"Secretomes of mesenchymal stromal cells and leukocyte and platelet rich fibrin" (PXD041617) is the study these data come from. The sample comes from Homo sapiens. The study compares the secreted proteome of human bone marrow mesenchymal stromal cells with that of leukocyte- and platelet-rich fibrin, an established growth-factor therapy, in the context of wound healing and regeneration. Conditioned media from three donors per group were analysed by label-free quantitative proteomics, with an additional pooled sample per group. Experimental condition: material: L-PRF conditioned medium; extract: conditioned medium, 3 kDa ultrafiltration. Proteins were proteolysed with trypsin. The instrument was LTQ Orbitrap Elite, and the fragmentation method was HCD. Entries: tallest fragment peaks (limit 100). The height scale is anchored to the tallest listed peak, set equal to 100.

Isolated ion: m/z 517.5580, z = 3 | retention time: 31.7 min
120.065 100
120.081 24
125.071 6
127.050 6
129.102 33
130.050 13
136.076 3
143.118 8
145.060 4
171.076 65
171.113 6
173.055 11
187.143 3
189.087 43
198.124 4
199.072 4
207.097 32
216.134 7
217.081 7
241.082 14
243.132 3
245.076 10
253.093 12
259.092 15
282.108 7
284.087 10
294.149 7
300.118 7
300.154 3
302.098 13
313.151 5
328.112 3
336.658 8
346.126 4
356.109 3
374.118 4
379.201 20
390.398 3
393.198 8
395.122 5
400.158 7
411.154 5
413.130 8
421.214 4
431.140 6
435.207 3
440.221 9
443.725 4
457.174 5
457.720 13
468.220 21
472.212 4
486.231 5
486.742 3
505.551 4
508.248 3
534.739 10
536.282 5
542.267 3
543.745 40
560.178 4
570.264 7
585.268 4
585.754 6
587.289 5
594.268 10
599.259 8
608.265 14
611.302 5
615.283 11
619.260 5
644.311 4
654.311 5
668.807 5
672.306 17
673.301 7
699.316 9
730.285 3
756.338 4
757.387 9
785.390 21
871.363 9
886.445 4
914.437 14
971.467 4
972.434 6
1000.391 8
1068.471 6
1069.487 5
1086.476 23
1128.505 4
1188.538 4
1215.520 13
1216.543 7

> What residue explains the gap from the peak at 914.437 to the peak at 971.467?
Taking the difference yields 57.030, in agreement with glycine (G), residue mass 57.021.

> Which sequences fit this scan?
SKDHFGLEGDEEST
Confidence in the match: secure
Runners-up: -

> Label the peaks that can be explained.
120.065 (y1); 207.097 (y2); 216.134 (b2); 468.220 (b4); 615.283 (b5); 672.306 (b6); 336.658 (b6^2); 785.390 (b7); 393.198 (b7^2); 914.437 (b8); 457.720 (b8^2); 971.467 (b9); 486.231 (b9^2); 1086.476 (b10); 543.745 (b10^2); 1215.520 (b11); 608.265 (b11^2); 189.087 (y2-18); 198.124 (b2-18); 313.151 (b3-18); 1068.471 (b10-18); 534.739 (b10-18^2); 599.259 (b11-18^2); 440.221 (a4); 587.289 (a5); 644.311 (a6); 143.118 (GL-28 internal); 145.060 (GD-28 internal); 171.113 (GL internal); 173.055 (GD internal); 199.072 (ES-18 internal); 217.081 (ES internal); 241.082 (EE-18 internal); 243.132 (LE internal); 245.076 (DE internal); 253.093 (DH internal); 259.092 (EE internal); 284.087 (EGD-18 internal); 300.154 (GLE internal); 302.098 (EGD internal); 328.112 (EES-18 internal); 346.126 (EES internal); 356.109 (DEE-18 internal); 374.118 (DEE internal); 400.158 (DHF internal); 431.140 (EGDE internal); 120.081 (immonium F)

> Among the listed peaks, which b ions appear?
b2, b4, b5, b6, b7, b8, b9, b10 and b11.

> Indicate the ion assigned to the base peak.
Peak at m/z 120.065, assigned y1: the last residue (T), charge 1+.